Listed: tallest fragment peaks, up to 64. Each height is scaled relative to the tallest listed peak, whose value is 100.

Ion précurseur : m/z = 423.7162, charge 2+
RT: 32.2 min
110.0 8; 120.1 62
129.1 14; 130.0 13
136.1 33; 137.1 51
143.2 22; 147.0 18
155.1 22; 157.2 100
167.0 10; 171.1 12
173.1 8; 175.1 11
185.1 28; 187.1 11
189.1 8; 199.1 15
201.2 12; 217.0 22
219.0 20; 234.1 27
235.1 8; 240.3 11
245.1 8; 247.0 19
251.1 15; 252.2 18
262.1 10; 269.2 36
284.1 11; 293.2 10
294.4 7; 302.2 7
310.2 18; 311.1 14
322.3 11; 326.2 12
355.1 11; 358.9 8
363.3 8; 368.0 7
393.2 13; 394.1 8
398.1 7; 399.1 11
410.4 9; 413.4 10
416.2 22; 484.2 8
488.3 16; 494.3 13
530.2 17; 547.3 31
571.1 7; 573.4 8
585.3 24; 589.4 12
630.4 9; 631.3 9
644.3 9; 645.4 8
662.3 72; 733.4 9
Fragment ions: F immonium = 120.1, y1-H2O = 137.1, y1 = 155.1, a2 = 157.2, b2 = 185.1, y2-NH3 = 252.2, y2 = 269.2, y3-H2O = 398.1, y3 = 416.2, y4-NH3 = 530.2, y4 = 547.3, y5-H2O = 644.3, y5 = 662.3
Ranked matches:
* AIDMFNK(+8.01) | 0.99
Monoisotopic mass: 845.4197 Da; Error: -2.2 ppm; Explained intensity: 43%; Bond coverage: 5 of 6; Protein match: Mitochondrial import receptor subunit TOM70 (TOMM70, O94826); Species: Homo sapiens; Observed mass: 845.418 Da

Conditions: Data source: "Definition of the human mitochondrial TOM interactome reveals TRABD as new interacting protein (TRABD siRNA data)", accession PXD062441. The sample originates from Homo sapiens. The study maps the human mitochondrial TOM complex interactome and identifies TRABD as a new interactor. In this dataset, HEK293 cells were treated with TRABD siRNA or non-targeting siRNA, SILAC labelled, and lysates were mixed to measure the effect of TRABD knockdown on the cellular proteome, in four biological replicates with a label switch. SILAC-labelled HEK293 Flp-In T-REx cells, siRNA knockdown for 72 h, equal lysate amounts mixed, urea lysis, reduction/alkylation, tryptic in-solution digestion; Vanquish Neo UHPLC coupled to Orbitrap Ascend Tribrid. The sample was digested using trypsin. Spectra were acquired by HCD fragmentation; the instrument was Orbitrap Ascend. Fragment masses are of low resolution, good to about 0.5 m/z.